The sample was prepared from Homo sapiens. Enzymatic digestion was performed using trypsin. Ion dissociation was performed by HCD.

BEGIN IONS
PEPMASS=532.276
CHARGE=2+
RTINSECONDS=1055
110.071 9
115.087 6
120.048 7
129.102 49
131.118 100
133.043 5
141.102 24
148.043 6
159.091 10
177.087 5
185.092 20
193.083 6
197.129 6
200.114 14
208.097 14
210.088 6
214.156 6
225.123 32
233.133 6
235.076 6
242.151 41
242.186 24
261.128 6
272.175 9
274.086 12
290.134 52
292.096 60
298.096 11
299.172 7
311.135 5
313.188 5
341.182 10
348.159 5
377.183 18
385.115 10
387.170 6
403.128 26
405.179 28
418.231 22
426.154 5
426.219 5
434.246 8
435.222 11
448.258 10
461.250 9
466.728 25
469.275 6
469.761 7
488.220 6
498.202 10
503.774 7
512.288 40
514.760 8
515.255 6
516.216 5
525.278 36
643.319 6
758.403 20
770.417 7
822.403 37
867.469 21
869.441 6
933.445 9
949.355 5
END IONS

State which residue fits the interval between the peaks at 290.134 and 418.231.
Observed difference: 128.097. Matching residue: lysine (K). Residue mass: 128.095.

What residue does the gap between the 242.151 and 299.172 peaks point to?
It works out to 57.021, which fits glycine (G) (residue mass 57.021).

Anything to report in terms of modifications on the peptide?
Yes, the following: oxidation on M5.

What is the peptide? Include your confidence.
LQGSM(ox)LKPSS
Reliability: firm, 99%

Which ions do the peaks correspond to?
y2 at 193.083, a2 at 214.156, b2-NH3 at 225.123, b2 at 242.151, internal GSM(ox)-H2O at 274.086, y3 at 290.134, internal GSM(ox) at 292.096, b3 at 299.172, internal KPS at 313.188, internal SM(ox)L at 348.159, internal GSM(ox)L at 405.179, y4 at 418.231, y9-H2O^2 at 466.728, b5-NH3 at 516.216, y8-CH4SO at 758.403, y8 at 822.403, y9-NH3 at 933.445

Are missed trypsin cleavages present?
No missed sites.

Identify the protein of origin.
Pro-epidermal growth factor (EGF, P01133), residues 721 to 730.

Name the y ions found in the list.
y2, y3, y4 and y8.